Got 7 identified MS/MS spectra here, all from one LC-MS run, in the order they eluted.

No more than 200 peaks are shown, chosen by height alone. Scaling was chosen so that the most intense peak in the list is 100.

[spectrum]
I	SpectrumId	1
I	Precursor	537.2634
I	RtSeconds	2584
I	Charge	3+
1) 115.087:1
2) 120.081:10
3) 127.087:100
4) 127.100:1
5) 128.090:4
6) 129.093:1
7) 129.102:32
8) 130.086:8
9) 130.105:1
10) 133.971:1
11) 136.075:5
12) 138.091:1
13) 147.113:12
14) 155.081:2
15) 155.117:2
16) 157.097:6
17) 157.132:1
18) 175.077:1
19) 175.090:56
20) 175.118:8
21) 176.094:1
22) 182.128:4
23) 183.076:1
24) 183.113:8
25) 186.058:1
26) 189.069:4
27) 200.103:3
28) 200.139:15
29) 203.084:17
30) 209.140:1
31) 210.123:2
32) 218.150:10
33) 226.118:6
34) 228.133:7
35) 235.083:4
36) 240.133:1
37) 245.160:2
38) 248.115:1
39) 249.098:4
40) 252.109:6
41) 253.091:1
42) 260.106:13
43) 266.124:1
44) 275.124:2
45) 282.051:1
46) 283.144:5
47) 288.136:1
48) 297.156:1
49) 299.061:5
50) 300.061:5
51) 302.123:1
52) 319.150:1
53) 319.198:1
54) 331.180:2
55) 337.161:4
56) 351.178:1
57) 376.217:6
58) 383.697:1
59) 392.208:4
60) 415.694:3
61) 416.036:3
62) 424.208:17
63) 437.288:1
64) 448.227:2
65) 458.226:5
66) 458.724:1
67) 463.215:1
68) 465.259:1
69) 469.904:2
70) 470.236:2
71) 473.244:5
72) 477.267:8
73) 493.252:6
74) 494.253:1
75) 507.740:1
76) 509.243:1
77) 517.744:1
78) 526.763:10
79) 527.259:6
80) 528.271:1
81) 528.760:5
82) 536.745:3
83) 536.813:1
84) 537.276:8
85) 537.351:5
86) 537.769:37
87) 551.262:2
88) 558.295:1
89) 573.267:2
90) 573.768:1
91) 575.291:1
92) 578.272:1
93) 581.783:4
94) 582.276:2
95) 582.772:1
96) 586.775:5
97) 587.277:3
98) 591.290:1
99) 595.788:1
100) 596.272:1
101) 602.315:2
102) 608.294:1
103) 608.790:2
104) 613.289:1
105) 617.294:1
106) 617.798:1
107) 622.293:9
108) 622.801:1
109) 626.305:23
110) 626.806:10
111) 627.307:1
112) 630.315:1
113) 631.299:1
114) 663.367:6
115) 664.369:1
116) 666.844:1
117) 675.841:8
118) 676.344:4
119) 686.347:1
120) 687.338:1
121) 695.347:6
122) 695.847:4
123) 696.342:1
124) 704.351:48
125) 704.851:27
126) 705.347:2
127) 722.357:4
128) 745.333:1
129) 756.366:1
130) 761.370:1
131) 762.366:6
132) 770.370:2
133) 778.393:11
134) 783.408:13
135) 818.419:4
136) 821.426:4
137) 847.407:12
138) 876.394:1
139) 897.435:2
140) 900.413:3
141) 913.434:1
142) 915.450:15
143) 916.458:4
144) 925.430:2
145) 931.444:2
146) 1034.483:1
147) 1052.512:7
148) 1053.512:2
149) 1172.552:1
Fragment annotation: 129.102 y1-H2O; 130.086 y1-NH3; 130.105 y1-H2O iso1; 147.113 y1; 157.097 internal GV; 175.090 a2; 176.094 a2 iso1; 189.069 internal MG; 200.103 internal AQ; 200.139 y2-H2O; 203.084 b2; 218.150 y2; 228.133 internal GVA; 253.091 internal HD; 260.106 b3; 266.124 internal QH; 275.124 internal HH; 288.136 internal MGV; 319.198 y3; 337.161 internal AQH; 376.217 y4; 458.226 y9(2+); 458.724 y9(2+) iso1; 469.904 y14(3+); 470.236 y14(3+) iso1; 477.267 y5; 526.763 y10(2+); 581.783 y11-H2O(2+); 582.276 y11-NH3(2+); 582.772 y11-NH3(2+) iso1; 617.798 y12-NH3(2+); 626.305 y12(2+); 626.806 y12(2+) iso1; 627.307 y12(2+) iso2; 663.367 y7; 664.369 y7 iso1; 675.841 y13(2+); 676.344 y13(2+) iso1; 695.347 y14-H2O(2+); 695.847 y14-H2O(2+) iso1; 696.342 y14-H2O(2+) iso2; 704.351 y14(2+); 704.851 y14(2+) iso1; 705.347 y14(2+) iso2; 761.370 y8-NH3; 778.393 y8; 897.435 y9-H2O; 915.450 y9; 916.458 y9 iso1; 1052.512 y10; 1053.512 y10 iso1
Suggested sequence: AMGVAQHHDSVTGTAK (confidence 99%)
Molecular formula: C66H108N22O23S | Monoisotopic mass: 1608.7678 Da

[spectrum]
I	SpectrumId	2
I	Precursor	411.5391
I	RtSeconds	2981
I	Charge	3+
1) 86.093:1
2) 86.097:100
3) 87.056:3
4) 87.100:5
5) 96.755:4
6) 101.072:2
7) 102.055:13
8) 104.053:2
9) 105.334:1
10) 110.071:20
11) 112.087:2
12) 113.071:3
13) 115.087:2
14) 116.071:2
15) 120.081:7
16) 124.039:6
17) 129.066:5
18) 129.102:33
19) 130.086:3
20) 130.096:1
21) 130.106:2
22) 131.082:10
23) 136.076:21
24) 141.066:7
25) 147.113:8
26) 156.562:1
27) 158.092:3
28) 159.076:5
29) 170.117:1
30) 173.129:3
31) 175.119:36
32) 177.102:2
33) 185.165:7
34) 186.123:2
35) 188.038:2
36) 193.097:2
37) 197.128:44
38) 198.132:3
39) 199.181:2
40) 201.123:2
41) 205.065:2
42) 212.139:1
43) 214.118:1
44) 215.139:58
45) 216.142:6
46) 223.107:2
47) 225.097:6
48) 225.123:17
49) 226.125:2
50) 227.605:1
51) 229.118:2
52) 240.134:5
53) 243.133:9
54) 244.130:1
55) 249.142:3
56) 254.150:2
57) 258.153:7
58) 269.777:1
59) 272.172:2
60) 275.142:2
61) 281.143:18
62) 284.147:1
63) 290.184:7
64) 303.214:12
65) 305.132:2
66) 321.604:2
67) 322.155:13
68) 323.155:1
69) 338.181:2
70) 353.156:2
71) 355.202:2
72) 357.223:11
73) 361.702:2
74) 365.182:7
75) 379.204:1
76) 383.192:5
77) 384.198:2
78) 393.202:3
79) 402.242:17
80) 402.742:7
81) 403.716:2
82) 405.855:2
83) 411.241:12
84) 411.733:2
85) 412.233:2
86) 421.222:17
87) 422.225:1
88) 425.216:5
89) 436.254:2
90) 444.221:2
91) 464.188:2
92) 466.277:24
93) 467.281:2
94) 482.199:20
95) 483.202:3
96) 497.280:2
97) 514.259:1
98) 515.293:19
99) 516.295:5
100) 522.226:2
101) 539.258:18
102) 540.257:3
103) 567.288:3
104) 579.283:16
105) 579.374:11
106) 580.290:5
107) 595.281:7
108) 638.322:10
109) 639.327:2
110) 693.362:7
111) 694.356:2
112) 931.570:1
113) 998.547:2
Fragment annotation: 86.097 imm. L/I; 87.056 imm. N; 87.100 imm. L/I iso1; 101.072 imm. Q; 102.055 imm. E; 110.071 imm. H; 112.087 imm. R-NH3; 136.076 imm. Y; 158.092 y1-NH3; 175.119 y1; 225.097 b2; 338.181 y2; 353.156 b3; 405.855 p-NH3(3+); 425.216 y3; 464.188 b4-H2O; 482.199 b4; 483.202 b4 iso1; 522.226 y4-NH3; 539.258 y4; 540.257 y4 iso1; 567.288 a5; 595.281 b5; 638.322 y5; 639.327 y5 iso1; 694.356 b6
Suggested sequence: HSQEIVNSYR (confidence 99%)
Molecular formula: C52H81N17O18 | Monoisotopic mass: 1231.5945 Da

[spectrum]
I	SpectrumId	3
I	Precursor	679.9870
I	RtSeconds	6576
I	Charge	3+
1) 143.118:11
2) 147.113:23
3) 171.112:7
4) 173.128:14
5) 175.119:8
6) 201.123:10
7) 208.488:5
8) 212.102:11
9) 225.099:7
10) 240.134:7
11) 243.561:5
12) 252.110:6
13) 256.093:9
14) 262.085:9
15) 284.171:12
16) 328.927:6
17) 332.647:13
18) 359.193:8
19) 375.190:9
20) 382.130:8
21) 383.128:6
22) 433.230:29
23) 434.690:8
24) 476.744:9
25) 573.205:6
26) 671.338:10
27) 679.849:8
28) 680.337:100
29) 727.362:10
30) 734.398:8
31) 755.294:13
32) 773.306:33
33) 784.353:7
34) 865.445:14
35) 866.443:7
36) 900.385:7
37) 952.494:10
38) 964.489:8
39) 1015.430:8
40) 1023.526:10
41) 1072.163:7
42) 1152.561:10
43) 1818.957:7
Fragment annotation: 147.113 y1; 173.128 internal SL-CO; 201.123 internal SL; 212.102 internal PN; 225.099 b2; 284.171 y2; 433.230 y7(2+); 434.690 b8-H2O(2+); 476.744 y8(2+); 755.294 b7-H2O; 773.306 b7; 865.445 y7; 866.443 y7 iso1; 952.494 y8; 1015.430 b9; 1023.526 y9; 1152.561 y10
Suggested sequence: HSLMGC(+57.02)SIEASPNQIEHK (confidence 90%)
Molecular formula: C84H136N26O29S2 | Monoisotopic mass: 2036.9408 Da

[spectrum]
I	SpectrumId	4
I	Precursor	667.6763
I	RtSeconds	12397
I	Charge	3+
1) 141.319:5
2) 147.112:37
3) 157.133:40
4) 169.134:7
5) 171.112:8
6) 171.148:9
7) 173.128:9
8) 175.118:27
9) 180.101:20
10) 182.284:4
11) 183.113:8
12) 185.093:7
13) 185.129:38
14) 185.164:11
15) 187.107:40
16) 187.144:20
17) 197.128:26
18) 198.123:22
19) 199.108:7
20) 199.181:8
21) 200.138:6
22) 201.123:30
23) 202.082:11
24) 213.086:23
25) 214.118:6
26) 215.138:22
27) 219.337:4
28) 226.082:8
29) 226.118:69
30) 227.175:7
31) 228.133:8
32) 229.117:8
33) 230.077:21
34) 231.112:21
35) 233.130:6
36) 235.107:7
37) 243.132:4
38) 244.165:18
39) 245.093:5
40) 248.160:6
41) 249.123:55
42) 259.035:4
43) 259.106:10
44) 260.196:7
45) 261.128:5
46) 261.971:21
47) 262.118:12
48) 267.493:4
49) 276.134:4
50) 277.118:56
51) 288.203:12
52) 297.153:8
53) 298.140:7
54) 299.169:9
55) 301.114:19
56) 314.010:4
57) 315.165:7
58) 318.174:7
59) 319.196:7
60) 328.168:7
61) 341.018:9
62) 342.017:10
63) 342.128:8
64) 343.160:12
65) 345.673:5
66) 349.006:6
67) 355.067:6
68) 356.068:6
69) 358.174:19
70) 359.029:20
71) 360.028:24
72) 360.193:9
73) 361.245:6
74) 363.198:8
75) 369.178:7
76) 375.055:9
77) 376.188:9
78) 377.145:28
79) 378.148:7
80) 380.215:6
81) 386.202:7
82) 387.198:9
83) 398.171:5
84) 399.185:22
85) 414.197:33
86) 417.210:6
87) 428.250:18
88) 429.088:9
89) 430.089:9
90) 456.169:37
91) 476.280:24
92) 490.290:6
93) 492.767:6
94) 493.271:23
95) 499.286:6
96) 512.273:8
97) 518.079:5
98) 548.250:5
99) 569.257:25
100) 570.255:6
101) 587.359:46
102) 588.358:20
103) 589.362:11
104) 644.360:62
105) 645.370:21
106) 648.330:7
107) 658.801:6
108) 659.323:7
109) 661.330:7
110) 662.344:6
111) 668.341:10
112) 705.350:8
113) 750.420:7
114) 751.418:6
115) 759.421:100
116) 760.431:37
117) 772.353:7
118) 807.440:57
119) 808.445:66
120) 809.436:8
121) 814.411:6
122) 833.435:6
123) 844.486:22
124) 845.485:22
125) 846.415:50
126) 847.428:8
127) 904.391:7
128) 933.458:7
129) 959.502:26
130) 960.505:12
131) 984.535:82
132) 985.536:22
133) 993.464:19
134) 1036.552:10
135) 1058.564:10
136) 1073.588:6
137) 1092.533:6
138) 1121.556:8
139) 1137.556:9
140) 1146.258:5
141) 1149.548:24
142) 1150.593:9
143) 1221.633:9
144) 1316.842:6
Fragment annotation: 147.112 y1; 187.144 a2; 197.128 b2-H2O; 215.138 b2; 248.160 y2; 360.193 b3-H2O; 361.245 y3; 380.215 y7(2+); 490.290 y4; 492.767 y9(2+); 644.360 y6-H2O; 661.330 b6; 662.344 y12-NH3(2+); 759.421 y7; 772.353 b7-H2O; 904.391 b8; 984.535 y9; 985.536 y9 iso1
Suggested sequence: ITYAPDENIPQPTAEITK (confidence 90%)
Molecular formula: C89H141N21O31 | Monoisotopic mass: 2000.0102 Da
Likely co-fragmented peptide: IANDIGYPVMIK (2+), giving 185.129 b2; 260.196 y2; 299.169 b3; 414.197 b4; 587.359 y5; 750.420 y6; 807.440 y7

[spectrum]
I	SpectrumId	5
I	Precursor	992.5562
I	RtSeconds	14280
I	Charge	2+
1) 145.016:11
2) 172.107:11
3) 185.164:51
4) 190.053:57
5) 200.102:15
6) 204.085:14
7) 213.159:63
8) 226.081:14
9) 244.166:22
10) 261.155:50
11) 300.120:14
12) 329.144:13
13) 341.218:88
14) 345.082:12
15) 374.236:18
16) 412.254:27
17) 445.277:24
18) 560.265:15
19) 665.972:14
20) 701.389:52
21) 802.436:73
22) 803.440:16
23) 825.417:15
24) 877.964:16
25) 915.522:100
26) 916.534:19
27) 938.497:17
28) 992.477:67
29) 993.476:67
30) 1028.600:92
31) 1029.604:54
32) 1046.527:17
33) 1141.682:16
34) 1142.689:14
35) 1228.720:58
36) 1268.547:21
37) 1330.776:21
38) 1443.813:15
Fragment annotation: 172.107 internal QA-CO; 185.164 a2; 200.102 internal QA; 213.159 b2; 261.155 y2; 329.144 internal QAE; 341.218 b3; 374.236 y3; 412.254 b4; 445.277 y4; 701.389 y7; 802.436 y8; 803.440 y8 iso1; 825.417 b8-H2O; 877.964 y17-NH3(2+); 915.522 y9; 916.534 y9 iso1; 938.497 b9-H2O; 1028.600 y10; 1029.604 y10 iso1; 1141.682 y11; 1142.689 y11 iso1; 1228.720 y12; 1443.813 y14
Suggested sequence: VIQAENTSIILTGAQALNK (confidence 99%)
Molecular formula: C86H150N24O29 | Monoisotopic mass: 1983.1001 Da

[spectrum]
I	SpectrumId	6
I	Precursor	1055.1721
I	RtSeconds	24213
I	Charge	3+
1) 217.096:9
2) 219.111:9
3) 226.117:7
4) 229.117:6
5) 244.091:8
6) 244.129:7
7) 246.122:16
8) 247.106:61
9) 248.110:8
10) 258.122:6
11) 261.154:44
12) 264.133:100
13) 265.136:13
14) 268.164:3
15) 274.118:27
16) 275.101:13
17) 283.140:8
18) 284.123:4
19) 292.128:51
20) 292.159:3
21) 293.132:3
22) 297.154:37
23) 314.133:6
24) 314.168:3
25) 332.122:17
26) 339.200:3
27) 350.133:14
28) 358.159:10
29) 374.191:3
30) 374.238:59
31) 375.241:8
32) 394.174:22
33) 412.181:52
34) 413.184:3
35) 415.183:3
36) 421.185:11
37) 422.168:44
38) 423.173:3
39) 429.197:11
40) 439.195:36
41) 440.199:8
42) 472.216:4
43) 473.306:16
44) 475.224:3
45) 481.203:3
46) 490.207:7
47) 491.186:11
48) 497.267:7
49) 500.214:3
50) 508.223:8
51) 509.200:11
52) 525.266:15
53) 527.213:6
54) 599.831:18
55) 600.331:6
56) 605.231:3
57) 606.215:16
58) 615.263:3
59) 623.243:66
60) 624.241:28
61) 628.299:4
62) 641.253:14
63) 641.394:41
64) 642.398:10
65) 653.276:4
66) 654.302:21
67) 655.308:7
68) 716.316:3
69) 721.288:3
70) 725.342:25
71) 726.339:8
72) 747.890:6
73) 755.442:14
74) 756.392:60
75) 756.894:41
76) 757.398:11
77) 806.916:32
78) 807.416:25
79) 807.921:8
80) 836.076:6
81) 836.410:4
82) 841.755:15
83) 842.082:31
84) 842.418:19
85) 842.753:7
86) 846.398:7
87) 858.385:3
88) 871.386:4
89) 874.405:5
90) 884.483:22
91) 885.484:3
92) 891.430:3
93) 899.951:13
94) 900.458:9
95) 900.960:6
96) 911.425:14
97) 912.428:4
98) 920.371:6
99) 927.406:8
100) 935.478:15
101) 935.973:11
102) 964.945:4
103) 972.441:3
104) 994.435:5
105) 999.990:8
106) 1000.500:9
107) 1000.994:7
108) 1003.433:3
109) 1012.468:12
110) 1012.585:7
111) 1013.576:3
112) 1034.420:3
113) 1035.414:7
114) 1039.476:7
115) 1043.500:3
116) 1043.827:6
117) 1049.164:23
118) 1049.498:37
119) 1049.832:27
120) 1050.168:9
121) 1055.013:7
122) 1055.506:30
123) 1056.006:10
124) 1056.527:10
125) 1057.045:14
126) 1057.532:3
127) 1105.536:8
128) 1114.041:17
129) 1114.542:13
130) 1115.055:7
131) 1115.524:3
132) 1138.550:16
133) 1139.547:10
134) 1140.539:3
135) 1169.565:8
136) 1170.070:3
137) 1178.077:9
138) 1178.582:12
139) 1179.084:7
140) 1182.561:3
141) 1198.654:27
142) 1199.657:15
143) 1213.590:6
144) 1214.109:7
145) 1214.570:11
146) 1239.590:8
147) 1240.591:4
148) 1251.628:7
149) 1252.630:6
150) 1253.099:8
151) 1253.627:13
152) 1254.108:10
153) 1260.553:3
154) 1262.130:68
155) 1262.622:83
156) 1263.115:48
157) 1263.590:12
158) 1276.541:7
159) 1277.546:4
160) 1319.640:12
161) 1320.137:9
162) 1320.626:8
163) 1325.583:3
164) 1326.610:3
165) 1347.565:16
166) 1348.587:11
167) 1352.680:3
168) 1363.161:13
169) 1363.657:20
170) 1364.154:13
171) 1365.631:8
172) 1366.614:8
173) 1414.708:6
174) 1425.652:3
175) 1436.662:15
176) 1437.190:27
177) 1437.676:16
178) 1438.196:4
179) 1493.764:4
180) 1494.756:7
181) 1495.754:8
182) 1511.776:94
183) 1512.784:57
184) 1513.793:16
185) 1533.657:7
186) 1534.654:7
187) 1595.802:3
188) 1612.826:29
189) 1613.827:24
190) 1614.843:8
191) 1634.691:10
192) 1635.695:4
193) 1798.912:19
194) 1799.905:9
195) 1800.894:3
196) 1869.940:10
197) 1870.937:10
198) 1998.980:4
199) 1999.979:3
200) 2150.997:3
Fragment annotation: 229.117 internal DL; 244.091 internal QD; 244.129 y2-NH3; 258.122 internal AW; 261.154 y2; 264.133 a2; 265.136 a2 iso1; 268.164 internal PAV; 274.118 b2-H2O; 275.101 b2-NH3; 283.140 internal NPA; 284.123 internal DPA; 292.128 b2; 293.132 b2 iso1; 297.154 internal PAQ; 314.133 internal PTD; 314.168 internal LEA; 332.122 internal FSD-H2O; 350.133 internal FSD; 358.159 internal DLE; 374.238 y3; 375.241 y3 iso1; 412.181 internal DPAQ; 413.184 internal DPAQ iso1; 415.183 internal TPTD; 421.185 b3-H2O; 422.168 b3-NH3; 423.173 b3-NH3 iso1; 429.197 internal DLEA; 439.195 b3; 440.199 b3 iso1; 473.306 y4; 500.214 internal PTDW; 508.223 b4-H2O; 509.200 b4-NH3; 525.266 internal PAQDL; 599.831 y10(2+); 600.331 y10(2+) iso1; 623.243 b5-H2O; 624.241 b5-H2O iso1; 641.253 b5; 641.394 y6; 642.398 y6 iso1; 654.302 internal PAQDLE; 655.308 internal PAQDLE iso1; 721.288 b6-NH3; 755.442 y7; 756.392 y13(2+); 756.894 y13(2+) iso1; 757.398 y13(2+) iso2; 806.916 y14(2+); 807.416 y14(2+) iso1; 807.921 y14(2+) iso2; 884.483 y8; 885.484 y8 iso1; 891.430 y15-NH3(2+); 899.951 y15(2+); 900.458 y15(2+) iso1; 900.960 y15(2+) iso2; 920.371 b8-NH3; 935.478 y16(2+); 935.973 y16(2+) iso1; 999.990 y17(2+); 1000.500 y17(2+) iso1; 1000.994 y17(2+) iso2; 1012.585 y9; 1034.420 b9-H2O; 1035.414 b9-NH3; 1049.164 p-H2O(3+); 1049.498 p-H2O(3+) iso1; 1049.832 p-H2O(3+) iso2; 1050.168 p-H2O(3+) iso3; 1105.536 y19-NH3(2+); 1114.041 y19(2+); 1114.542 y19(2+) iso1; 1169.565 y20-NH3(2+); 1170.070 y20-NH3(2+) iso1; 1178.077 y20(2+); 1178.582 y20(2+) iso1; 1179.084 y20(2+) iso2; 1198.654 y10; 1199.657 y10 iso1; 1213.590 y21(2+); 1262.130 y22(2+); 1262.622 y22(2+) iso1; 1263.115 y22(2+) iso2; 1276.541 b11-H2O; 1277.546 b11-H2O iso1; 1319.640 y23(2+); 1320.137 y23(2+) iso1; 1347.565 b12-H2O; 1363.161 y24(2+); 1363.657 y24(2+) iso1; 1364.154 y24(2+) iso2; 1414.708 y12; 1493.764 y13-H2O; 1494.756 y13-NH3; 1495.754 y13-NH3 iso1; 1511.776 y13; 1512.784 y13 iso1; 1513.793 y13 iso2; 1533.657 b13-H2O; 1534.654 b13-H2O iso1; 1595.802 y14-NH3; 1612.826 y14; 1613.827 y14 iso1; 1614.843 y14 iso2; 1634.691 b14-H2O; 1635.695 b14-H2O iso1; 1798.912 y15; 1799.905 y15 iso1; 1800.894 y15 iso2; 1869.940 y16; 1870.937 y16 iso1; 1998.980 y17; 1999.979 y17 iso1
Suggested sequence: QYFSDPAQDLEAWTPTDWKENPAVLNK (confidence 99%)
Molecular formula: C144H207N35O46 | Monoisotopic mass: 3162.4934 Da

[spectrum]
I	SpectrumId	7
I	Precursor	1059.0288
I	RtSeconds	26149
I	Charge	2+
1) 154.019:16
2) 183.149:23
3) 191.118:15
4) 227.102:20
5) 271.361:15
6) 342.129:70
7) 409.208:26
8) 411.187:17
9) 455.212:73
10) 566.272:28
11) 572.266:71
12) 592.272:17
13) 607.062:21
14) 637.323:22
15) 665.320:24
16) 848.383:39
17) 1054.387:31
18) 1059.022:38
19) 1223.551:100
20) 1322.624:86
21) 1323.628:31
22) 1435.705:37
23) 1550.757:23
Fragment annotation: 183.149 a2; 227.102 internal PE; 342.129 internal PED; 409.208 y3; 455.212 b4; 572.266 y4; 665.320 b6-NH3; 848.383 y6; 1059.022 p(2+); 1223.551 y9; 1322.624 y10; 1323.628 y10 iso1; 1435.705 y11
Suggested sequence: LPEDLNLVDFIFEYFDK (confidence 90%)
Molecular formula: C102H145N19O30 | Monoisotopic mass: 2116.0405 Da

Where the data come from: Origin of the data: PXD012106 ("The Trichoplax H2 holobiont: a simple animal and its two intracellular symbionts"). In terms of species, the sample is from Trichoplax sp. H2. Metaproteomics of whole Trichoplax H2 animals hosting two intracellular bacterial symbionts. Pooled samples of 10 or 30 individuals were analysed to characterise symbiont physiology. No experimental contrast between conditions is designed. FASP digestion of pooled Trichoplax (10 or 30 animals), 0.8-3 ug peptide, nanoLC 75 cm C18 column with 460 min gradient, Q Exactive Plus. Conditions of this sample: material: whole animals. The sample was digested using trypsin. Fragmentation was done with HCD.